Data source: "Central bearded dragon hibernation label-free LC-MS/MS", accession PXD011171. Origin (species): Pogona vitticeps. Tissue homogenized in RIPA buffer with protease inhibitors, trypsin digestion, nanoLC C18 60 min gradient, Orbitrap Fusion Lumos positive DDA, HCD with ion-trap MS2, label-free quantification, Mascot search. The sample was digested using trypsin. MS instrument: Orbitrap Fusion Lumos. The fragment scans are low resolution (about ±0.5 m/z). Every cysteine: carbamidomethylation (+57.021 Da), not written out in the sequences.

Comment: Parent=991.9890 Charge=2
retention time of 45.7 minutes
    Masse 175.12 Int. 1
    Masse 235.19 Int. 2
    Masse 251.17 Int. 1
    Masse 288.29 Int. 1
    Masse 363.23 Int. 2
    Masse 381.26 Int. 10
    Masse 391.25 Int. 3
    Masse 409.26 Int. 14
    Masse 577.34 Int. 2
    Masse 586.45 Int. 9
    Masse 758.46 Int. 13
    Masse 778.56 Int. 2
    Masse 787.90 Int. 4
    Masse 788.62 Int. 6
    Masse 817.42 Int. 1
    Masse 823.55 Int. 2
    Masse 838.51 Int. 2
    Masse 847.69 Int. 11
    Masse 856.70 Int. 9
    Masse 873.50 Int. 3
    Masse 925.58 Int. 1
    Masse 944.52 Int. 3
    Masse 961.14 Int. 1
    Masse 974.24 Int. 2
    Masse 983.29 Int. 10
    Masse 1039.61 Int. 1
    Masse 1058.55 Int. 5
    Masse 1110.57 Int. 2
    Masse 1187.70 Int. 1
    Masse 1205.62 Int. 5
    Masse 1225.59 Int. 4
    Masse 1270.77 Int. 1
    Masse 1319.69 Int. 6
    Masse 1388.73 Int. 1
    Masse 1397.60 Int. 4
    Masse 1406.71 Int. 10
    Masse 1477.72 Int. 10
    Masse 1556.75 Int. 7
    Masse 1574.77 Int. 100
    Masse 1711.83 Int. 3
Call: GTIHPASNFNADGDAQVLR
ID confidence: confident, 99%
Mods: none; Formula: C84H131N27O29; Calculated mass: 1981.9606 Da; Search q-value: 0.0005; Protein match: Annexin (ANXA6, A0A6J0UY67); Species: Pogona vitticeps; Neutral mass: 1981.963 Da; Stretches of unproven order: G1-I3, G13-D14, A15-V17
Matched peaks:
y1: 175.12
y2: 288.29
a4: 381.26
b4-18: 391.25
b4: 409.26
b6: 577.34
y5: 586.45
y7: 758.46
b8: 778.56
y15^2: 787.90
y16-18^2: 847.69
y16^2: 856.70
y8: 873.50
b9: 925.58
y9: 944.52
precursor-18^2: 983.29
b10: 1039.61
y10: 1058.55
b11: 1110.57
y11-18: 1187.70
y11: 1205.62
b12: 1225.59
y12: 1319.69
y13-18: 1388.73
b14: 1397.60
y13: 1406.71
y14: 1477.72
y15-18: 1556.75
y15: 1574.77
y16: 1711.83